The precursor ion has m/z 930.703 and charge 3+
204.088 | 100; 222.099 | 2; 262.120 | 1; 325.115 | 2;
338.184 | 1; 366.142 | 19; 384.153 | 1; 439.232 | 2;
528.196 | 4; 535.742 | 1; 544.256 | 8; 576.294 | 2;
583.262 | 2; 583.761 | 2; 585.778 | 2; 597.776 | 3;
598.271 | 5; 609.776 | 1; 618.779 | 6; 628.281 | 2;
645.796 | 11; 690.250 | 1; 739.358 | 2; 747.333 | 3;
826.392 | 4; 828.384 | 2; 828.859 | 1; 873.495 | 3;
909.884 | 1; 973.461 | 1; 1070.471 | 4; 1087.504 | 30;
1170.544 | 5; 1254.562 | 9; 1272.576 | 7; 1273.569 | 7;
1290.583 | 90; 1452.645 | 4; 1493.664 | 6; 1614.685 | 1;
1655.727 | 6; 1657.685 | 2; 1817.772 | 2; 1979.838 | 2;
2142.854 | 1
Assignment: N[Glycan:HexNAc2Hex8]FSYHTYR - 90%
Monoisotopic mass: 2789.0696 Da
Matched intensity: 79%
Bond coverage: 6 of 7
Residues whose order the peaks leave open: Y7-R8
Peak identities: 204.088: oxonium HexNAc, 1290.583: Y1+, 1087.504: Y0+, 366.142: oxonium HexHexNAc, 645.796: Y1++, 544.256: Y0++, 1493.664: Y2+, 1655.727: Y3+, 528.196: oxonium Hex2HexNAc, 826.392: y6+, 747.333: Y2++, 1817.772: Y4+, 1979.838: Y5+, 576.294: y4+, 739.358: y5+, 439.232: y3+, 262.120: b2+, 973.461: y7+, 338.184: y2+

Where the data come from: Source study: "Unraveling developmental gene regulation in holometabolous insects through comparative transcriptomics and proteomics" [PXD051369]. Sample source (organism): Bombyx mori. The sample: material: whole animal; time: egg, freshly laid (white); stage: egg. Digestion of the proteins employed trypsin. Spectra from Orbitrap Exploris 480, fragmentation method HCD.